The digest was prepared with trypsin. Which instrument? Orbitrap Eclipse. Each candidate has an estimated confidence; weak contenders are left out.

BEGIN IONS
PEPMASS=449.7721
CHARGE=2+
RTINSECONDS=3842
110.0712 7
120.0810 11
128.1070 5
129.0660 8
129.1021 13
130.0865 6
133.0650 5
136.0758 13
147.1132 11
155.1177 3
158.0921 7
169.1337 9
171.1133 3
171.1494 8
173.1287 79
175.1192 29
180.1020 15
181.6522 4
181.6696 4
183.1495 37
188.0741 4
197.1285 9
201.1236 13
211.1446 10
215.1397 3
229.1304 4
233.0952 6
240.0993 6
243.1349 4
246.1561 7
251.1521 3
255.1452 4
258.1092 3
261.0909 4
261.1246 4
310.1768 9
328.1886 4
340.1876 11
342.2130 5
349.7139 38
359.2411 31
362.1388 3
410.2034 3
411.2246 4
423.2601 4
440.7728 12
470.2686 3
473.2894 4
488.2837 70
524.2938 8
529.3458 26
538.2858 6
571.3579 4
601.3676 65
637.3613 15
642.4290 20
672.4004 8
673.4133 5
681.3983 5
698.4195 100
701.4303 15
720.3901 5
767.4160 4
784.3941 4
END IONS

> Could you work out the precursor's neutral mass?
897.530 Da [(m/z − 1.00728) × 2].

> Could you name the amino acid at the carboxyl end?
Arginine [R].

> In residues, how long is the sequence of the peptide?
The peptide is 8 residues long.

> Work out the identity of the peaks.
y(1) 175.12 | y(2) 246.16 | y(3) 359.24 | y(4) 488.28 | y(5) 601.37 | y(6) 698.42 | y(6)++ 349.71 | b(2) 201.12 | y(1)-NH3 158.09 | y(2)-NH3 229.13 | y(3)-NH3 342.21 | y(4)-H2O 470.27 | y(6)-NH3 681.40 | a(2) 173.13 | internal VP-CO 169.13 | internal PL-CO 183.15 | internal VP 197.13 | internal PL 211.14 | internal LE-CO 215.14 | internal LE 243.13 | internal PLE 340.19

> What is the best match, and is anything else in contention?
TVPLELAR (confidence 99%)

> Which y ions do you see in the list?
y1, y2, y3, y4, y5 and y6.

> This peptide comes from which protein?
Exopolyphosphatase 2 (ppx2, P96374), residues 206 to 213.

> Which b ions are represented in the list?
b2.

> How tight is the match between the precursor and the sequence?
+1.4 ppm, based on a calculated m/z of 449.7715.